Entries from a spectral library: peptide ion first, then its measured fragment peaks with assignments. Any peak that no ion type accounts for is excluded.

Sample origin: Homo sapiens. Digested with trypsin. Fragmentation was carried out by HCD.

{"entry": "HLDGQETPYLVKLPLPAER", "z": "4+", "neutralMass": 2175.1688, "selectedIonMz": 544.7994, "peak_list": [[110.071, 7.1, "Imm-H"], [175.119, 8.8, "y1"], [183.149, 9.5, "internal LP-CO"], [211.144, 7.7, "internal LP"], [223.155, 7.6, "a2"], [228.170, 6.8, "internal VK"], [233.129, 15.3, "internal PY-CO"], [236.629, 26.3, "y4(2+)"], [251.150, 15.7, "b2"], [261.123, 24.5, "internal PY"], [298.139, 9.8, "internal PAE"], [340.653, 8.8, "b6(2+)"], [341.697, 14.5, "y6(2+)"], [366.177, 8.0, "b3"], [374.207, 32.7, "internal PYL"], [391.176, 16.4, "b7(2+)"], [411.224, 15.9, "internal LPAE"], [423.198, 9.0, "b4"], [462.287, 7.7, "y8(2+)"], [465.950, 24.5, "y12(3+)"], [472.251, 99.7, "y4"], [551.257, 50.6, "b5"], [568.361, 9.9, "y10(2+)"], [585.336, 6.7, "y5"], [601.371, 8.2, "internal PYLVK"], [649.895, 16.4, "y11(2+)"], [680.300, 78.9, "b6"], [682.388, 100.0, "y6"], [698.422, 68.8, "y12(2+)"], [714.454, 21.7, "internal PYLVKL"], [747.899, 9.1, "b13(2+)"], [763.337, 12.6, "b7-H2O"], [781.348, 22.5, "b7"], [795.472, 29.6, "y7"], [923.568, 28.8, "y8"], [1022.632, 14.9, "y9"]]}
Assignment confidence: 99%

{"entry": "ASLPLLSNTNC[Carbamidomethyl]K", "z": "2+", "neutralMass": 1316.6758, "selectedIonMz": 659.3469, "peak_list": [[129.102, 3.5, "y1-H2O"], [130.086, 1.4, "y1-NH3"], [141.065, 1.4, "b2-H2O"], [147.112, 2.3, "y1"], [159.077, 4.4, "b2"], [183.149, 23.6, "internal LP-CO"], [211.144, 26.0, "internal LP"], [254.150, 19.8, "b3-H2O"], [272.159, 1.6, "b3"], [307.144, 5.1, "y2"], [324.228, 10.4, "internal LPL"], [369.213, 3.4, "b4"], [404.159, 1.6, "y3-NH3"], [411.260, 1.7, "internal SLPL"], [421.186, 5.0, "y3"], [454.302, 2.4, "a5"], [464.285, 2.3, "b5-H2O"], [482.298, 3.3, "b5"], [514.764, 3.6, "y9-H2O(2+)"], [515.260, 5.0, "y9-NH3(2+)"], [522.235, 5.1, "y4"], [523.769, 100.0, "y9(2+)"], [577.371, 2.0, "b6-H2O"], [580.311, 9.1, "y10(2+)"], [636.278, 9.1, "y5"], [706.284, 1.8, "y6-NH3"], [723.309, 44.6, "y6"], [818.379, 1.4, "y7-H2O"], [819.372, 1.9, "y7-NH3"], [836.393, 49.3, "y7"], [949.478, 16.9, "y8"], [1028.523, 3.1, "y9-H2O"], [1029.507, 4.0, "y9-NH3"], [1046.530, 63.6, "y9"]]}
Assignment confidence: 99%

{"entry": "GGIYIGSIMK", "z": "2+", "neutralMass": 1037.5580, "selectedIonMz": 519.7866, "peak_list": [[129.102, 8.7, "y1-H2O"], [136.076, 41.9, "Imm-Y"], [147.113, 11.8, "y1"], [200.139, 5.2, "a3"], [228.134, 40.7, "b3"], [240.134, 6.0, "internal IGS-H2O"], [258.145, 7.0, "internal IGS"], [278.153, 18.1, "y2"], [334.177, 3.4, "internal GIY"], [363.202, 11.2, "a4"], [389.184, 5.2, "internal GSIM"], [391.197, 15.5, "b4"], [391.234, 3.4, "y3"], [478.269, 6.7, "y4"], [535.290, 84.5, "y5"], [648.374, 71.0, "y6"], [811.437, 100.0, "y7"]]}
Assignment confidence: 99%